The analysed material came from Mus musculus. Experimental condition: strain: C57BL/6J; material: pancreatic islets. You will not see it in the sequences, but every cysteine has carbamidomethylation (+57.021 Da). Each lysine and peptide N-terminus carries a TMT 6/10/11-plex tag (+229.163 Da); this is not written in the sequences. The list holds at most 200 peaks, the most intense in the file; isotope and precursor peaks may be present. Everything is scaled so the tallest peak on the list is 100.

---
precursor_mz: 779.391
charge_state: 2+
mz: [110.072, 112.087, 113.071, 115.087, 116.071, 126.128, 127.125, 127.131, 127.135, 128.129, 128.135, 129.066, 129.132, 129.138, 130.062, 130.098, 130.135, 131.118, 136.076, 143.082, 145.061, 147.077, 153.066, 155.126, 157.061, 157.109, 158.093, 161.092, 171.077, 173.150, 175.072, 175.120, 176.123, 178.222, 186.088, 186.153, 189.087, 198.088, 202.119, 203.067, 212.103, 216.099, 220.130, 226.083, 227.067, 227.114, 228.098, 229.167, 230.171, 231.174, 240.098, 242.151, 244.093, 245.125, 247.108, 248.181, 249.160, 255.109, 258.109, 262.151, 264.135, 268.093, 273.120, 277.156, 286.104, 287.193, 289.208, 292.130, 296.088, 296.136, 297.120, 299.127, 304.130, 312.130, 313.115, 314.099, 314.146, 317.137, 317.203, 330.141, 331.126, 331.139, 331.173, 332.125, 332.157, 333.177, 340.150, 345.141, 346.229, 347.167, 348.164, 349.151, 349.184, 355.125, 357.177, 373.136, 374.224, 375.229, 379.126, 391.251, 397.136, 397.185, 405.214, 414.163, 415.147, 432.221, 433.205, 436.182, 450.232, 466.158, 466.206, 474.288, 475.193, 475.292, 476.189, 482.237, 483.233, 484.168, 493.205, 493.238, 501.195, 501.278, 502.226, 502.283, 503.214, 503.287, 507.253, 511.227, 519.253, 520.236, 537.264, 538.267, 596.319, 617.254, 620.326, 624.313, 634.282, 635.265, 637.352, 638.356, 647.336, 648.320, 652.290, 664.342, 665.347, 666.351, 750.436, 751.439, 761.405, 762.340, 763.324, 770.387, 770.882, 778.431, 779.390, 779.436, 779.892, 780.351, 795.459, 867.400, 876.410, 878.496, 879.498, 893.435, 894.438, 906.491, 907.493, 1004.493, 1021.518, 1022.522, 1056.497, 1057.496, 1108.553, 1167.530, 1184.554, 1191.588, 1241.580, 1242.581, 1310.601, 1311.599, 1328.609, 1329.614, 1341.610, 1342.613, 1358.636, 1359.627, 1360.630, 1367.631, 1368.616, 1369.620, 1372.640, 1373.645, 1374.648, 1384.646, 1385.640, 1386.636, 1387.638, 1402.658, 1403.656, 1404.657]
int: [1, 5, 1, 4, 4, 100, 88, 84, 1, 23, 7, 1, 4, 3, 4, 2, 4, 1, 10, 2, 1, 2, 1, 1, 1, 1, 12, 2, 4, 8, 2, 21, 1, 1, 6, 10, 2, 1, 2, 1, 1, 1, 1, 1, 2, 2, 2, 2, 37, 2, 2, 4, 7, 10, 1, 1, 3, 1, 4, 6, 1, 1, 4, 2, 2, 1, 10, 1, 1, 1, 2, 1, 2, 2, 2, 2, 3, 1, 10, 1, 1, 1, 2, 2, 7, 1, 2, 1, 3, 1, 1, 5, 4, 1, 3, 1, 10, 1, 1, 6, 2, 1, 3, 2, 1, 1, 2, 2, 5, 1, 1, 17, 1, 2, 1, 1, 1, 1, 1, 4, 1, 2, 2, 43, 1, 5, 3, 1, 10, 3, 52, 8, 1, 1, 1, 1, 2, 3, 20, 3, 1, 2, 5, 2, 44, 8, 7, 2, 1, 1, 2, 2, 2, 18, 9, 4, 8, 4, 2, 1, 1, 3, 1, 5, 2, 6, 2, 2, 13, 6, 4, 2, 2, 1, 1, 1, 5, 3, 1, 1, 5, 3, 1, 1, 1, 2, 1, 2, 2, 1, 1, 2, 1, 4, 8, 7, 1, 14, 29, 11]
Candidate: SGQYLQN[Deamidated]STSSR - high, 99%
Modified residues: deamidation on N7
Molecular formula: C61[13C]4H105N18[15N]O25
Explained intensity: 75%
Backbone bonds with an ion: 10 of 11
Source protein: Extracellular tyrosine-protein kinase PKDCC (Pkdcc, Q5RJI4)
Position in protein: 394-405
What each peak is: {"112.087": "Imm-R-NH3", "126.128": "reporter ion", "127.125": "reporter ion", "127.131": "reporter ion", "127.135": "reporter ion", "128.129": "reporter ion", "128.135": "reporter ion", "129.132": "reporter ion", "129.138": "reporter ion", "130.135": "reporter ion", "136.076": "Imm-Y", "147.077": "SS-CO internal", "157.061": "SS-H2O internal", "157.109": "y1-H2O", "158.093": "y1-NH3", "161.092": "ST-CO internal", "171.077": "ST-H2O internal", "175.072": "SS internal", "175.120": "y1", "176.123": "y1 isotope", "186.088": "GQ internal", "189.087": "ST internal", "203.067": "N[Deamidated]S internal", "216.099": "QN[Deamidated]-CO internal", "230.171": "intact tag", "231.174": "intact tag isotope", "242.151": "LQ internal", "244.093": "QN[Deamidated] internal", "245.125": "y2-NH3", "249.160": "YL-CO internal", "262.151": "y2", "264.135": "QY-CO internal", "277.156": "YL internal", "289.208": "a1", "292.130": "QY internal", "313.115": "QN[Deamidated]S-H2O internal", "317.203": "b1", "331.126": "QN[Deamidated]S internal", "331.173": "y3-H2O", "332.157": "y3-NH3", "346.229": "a2", "349.151": "GQY internal", "349.184": "y3", "357.177": "LQN[Deamidated] internal", "374.224": "b2", "375.229": "b2 isotope", "405.214": "QYL internal", "432.221": "y4-H2O", "433.205": "y4-NH3", "450.232": "y4", "474.288": "a3", "475.292": "a3 isotope", "502.283": "b3", "503.287": "b3 isotope", "519.253": "y5-H2O", "520.236": "y5-NH3", "537.264": "y5", "538.267": "y5 isotope", "634.282": "y6-H2O", "635.265": "y6-NH3", "637.352": "a4", "638.356": "a4 isotope", "647.336": "b4-H2O", "648.320": "b4-NH3", "652.290": "y6", "665.347": "b4", "666.351": "b4 isotope", "761.405": "b5-NH3", "762.340": "y7-H2O", "763.324": "y7-NH3", "770.387": "p-H2O++", "770.882": "p-NH3++", "779.390": "p++", "779.892": "p++ isotope", "876.410": "y8-NH3", "878.496": "a6", "879.498": "a6 isotope", "893.435": "y8", "894.438": "y8 isotope", "906.491": "b6", "907.493": "b6 isotope", "1004.493": "b7-NH3", "1021.518": "b7", "1022.522": "b7 isotope", "1056.497": "y9", "1057.496": "y9 isotope", "1108.553": "b8", "1167.530": "y10-NH3", "1184.554": "y10", "1191.588": "b9-H2O", "1241.580": "y11", "1242.581": "y11 isotope"}